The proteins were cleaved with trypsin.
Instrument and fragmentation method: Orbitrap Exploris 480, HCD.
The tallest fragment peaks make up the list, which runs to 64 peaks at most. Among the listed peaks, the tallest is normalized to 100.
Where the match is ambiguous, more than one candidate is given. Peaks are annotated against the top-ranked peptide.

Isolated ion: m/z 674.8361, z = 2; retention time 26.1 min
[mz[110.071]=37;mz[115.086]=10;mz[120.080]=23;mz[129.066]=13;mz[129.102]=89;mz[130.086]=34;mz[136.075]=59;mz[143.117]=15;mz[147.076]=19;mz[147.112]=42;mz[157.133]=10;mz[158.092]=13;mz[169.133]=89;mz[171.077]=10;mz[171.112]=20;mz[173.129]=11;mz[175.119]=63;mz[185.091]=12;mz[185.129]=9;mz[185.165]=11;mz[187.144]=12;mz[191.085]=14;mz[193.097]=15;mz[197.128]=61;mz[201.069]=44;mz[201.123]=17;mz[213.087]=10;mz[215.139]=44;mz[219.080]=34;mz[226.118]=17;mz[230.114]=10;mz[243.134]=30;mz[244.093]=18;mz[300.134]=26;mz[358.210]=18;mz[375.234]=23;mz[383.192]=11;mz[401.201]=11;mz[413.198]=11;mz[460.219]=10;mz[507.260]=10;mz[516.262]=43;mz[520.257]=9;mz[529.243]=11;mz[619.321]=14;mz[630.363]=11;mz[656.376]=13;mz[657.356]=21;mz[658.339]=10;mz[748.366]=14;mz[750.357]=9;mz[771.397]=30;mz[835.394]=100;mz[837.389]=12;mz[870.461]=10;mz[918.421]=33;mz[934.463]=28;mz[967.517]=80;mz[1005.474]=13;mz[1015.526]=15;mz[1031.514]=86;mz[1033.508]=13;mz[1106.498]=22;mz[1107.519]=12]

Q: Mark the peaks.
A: y1 +R (175.119) | y4 +M[Oxidation]TP (520.257) | y5 +V (619.321) | y6 +E (748.366) | y7 +S (835.394) | y8 +V (934.463) | y9 +P (1031.514) | y9++ (516.262) | b2 +MS (219.080) | y1-NH3 (158.092) | y7-CH4SO (771.397) | y8-CH4SO (870.461) | y9-CH4SO (967.517) | y9-H2O++ (507.260) | b2-H2O (201.069) | b3-H2O (300.134) | a2 (191.085)

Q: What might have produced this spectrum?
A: MSVPVSEVM[Oxidation]TPR
Certainty: almost certain
Competing matches: n/a

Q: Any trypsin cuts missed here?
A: Zero missed sites.

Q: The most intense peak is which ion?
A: m/z 835.394 is assigned as y7, that is, the last 7 residues (SEVMTPR), charge 1+.

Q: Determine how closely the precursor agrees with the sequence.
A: Taking 674.8336 as the calculated m/z, the error equals +3.7 ppm.

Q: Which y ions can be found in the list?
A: y1, y4, y5, y6, y7, y8 and y9.